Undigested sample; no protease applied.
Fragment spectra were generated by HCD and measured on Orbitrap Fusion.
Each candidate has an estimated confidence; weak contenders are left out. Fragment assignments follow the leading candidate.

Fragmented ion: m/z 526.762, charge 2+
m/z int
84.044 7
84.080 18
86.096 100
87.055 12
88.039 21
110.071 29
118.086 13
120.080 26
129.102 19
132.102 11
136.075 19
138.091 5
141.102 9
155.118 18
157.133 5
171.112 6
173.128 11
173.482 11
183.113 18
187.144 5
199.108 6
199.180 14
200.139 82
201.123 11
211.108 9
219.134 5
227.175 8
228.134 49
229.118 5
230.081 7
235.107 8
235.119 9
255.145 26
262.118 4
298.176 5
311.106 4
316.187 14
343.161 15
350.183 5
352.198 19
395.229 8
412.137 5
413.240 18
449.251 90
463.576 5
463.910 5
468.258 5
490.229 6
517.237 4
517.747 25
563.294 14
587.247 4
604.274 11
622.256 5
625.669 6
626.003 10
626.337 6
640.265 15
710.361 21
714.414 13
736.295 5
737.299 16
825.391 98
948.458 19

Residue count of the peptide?
9 residues.

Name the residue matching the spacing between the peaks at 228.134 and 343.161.
Spacing 115.027 -> aspartate (D), residue mass 115.027.

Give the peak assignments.
86.10	imm. L/I
87.06	a1
88.04	imm. D
110.07	imm. H
118.09	y1
120.08	imm. F
200.14	a2
201.12	internal LD-CO
211.11	b2-NH3
228.13	b2
229.12	internal LD
235.12	internal PH
255.15	y2
262.12	internal FN
343.16	b3
352.20	y3
449.25	y4
490.23	b4
563.29	y5
587.25	b5-NH3
604.27	b5
710.36	y6
825.39	y7

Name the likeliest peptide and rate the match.
NLDFNPPHV (confident)

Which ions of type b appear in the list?
b2, b3, b4 and b5.